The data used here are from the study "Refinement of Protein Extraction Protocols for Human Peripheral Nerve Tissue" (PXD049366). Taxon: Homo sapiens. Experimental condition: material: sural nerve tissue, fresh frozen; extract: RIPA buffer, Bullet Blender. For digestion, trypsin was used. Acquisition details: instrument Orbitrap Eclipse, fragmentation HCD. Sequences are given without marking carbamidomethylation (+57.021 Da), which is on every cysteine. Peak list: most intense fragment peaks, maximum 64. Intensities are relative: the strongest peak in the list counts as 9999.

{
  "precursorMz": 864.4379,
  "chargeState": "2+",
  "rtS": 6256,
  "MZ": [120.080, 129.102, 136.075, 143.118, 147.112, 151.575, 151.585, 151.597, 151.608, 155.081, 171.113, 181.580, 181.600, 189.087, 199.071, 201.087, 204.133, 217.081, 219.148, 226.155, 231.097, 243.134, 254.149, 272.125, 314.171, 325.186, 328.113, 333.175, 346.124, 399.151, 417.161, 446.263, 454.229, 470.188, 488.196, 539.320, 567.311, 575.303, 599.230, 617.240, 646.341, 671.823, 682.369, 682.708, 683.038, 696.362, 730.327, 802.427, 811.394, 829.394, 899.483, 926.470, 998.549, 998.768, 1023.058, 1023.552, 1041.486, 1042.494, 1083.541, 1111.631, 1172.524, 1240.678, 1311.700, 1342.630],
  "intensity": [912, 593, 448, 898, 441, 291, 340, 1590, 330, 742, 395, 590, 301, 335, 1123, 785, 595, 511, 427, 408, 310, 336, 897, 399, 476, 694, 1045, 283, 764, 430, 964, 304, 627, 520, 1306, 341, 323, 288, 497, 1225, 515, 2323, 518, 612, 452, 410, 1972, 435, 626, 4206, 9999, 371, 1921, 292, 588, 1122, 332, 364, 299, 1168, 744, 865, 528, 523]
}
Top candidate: DTEAAELVPGVAELEGK, 99%
Calculated monoisotopic mass: 1726.8625 Da
Precursor mass error: -0.7 ppm
Intensity explained: 72%
Bond coverage: 14 of 16
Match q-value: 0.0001
Species: Homo sapiens
Neutral mass: 1726.861 Da
Assigned peaks:
m/z 147.112: y1
m/z 204.133: y2
m/z 333.175: y3
m/z 446.263: y4
m/z 575.303: y5
m/z 646.341: y6
m/z 802.427: y8
m/z 899.483: y9
m/z 998.549: y10
m/z 1111.631: y11
m/z 1240.678: y12
m/z 1311.700: y13
m/z 217.081: b2
m/z 346.124: b3
m/z 417.161: b4
m/z 488.196: b5
m/z 617.240: b6
m/z 730.327: b7
m/z 829.394: b8
m/z 129.102: y1-H2O
m/z 199.071: b2-H2O
m/z 328.113: b3-H2O
m/z 399.151: b4-H2O
m/z 470.188: b5-H2O
m/z 599.230: b6-H2O
m/z 189.087: a2
m/z 143.118: internal-VA-CO
m/z 155.081: internal-PG
m/z 171.113: internal-VA
m/z 201.087: internal-EA
m/z 231.097: internal-TE
m/z 243.134: internal-EL
m/z 254.149: internal-VPG
m/z 272.125: internal-EAA
m/z 314.171: internal-AEL
m/z 325.186: internal-PGVA
m/z 454.229: internal-PGVAE
m/z 567.311: internal-PGVAEL